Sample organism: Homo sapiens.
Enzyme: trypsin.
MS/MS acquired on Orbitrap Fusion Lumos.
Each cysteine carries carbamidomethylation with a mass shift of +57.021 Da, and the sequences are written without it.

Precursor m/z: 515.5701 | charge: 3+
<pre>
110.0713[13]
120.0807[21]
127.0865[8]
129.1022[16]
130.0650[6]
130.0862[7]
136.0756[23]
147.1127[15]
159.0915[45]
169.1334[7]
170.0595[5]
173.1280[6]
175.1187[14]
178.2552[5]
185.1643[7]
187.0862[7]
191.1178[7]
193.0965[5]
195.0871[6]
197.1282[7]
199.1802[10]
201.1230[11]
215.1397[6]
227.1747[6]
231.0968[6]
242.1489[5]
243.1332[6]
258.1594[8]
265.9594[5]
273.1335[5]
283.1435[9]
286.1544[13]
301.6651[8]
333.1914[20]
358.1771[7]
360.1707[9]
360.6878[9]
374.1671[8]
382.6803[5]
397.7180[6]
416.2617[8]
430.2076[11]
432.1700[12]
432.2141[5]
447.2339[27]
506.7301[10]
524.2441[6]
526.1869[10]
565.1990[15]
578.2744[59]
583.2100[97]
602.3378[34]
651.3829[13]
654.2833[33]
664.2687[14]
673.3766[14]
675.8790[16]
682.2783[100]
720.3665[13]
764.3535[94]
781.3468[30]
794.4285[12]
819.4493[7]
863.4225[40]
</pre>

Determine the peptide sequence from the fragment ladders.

Precursor m/z = 515.5701, charge = 3+, neutral mass = 1543.688 Da.

y series, read from the C-terminus, starting from water plus a proton (19.018):
y1 147.1127: +128.0949 = K
y2 333.1914: +186.0787 = W
y3 447.2339: +114.0425 = N
y4 578.2744: +131.0405 = M
y5 764.3535: +186.0791 = W
y6 863.4225: +99.0690 = V
Gap between the last y ion and the whole peptide (MH+): 681.27 = residues not identified by this step

We read the b series from the N-terminus, starting from a proton (1.007):
b2 195.0871: +194.0798 = tentatively G + H, order unknown
b ion 526.1869: +331.0998 = residues not identified by this step
b ion 583.2100: +57.0231 = G
b ion 682.2783: +99.0683 = V
b ion 781.3468: +99.0685 = V

That gives [194.0798 Da][331.0998 Da]GVVWMNWK; these steps do not settle the rest.

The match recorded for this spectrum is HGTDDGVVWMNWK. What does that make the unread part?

The gap of 194.0798 is HG, calculated 194.080.
The gap of 331.0998 is TDD, calculated 331.102.
Peptide mass: 1543.688 Da (calculated).

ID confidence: very high
Identified fragments: 110.0713 is immonium H | 129.1022 is y1-H2O | 130.0862 is y1-NH3 | 147.1127 is y1 | 159.0915 is immonium W | 195.0871 is b2 | 258.1594 is internal VW-CO | 286.1544 is internal VW | 333.1914 is y2 | 374.1671 is y5-NH3++ | 382.6803 is y5++ | 430.2076 is y3-NH3 | 432.1700 is internal WMN | 432.2141 is y6++ | 447.2339 is y3 | 526.1869 is b5 | 565.1990 is b6-H2O | 578.2744 is y4 | 583.2100 is b6 | 654.2833 is a7 | 664.2687 is b7-H2O | 682.2783 is b7 | 764.3535 is y5 | 781.3468 is b8 | 863.4225 is y6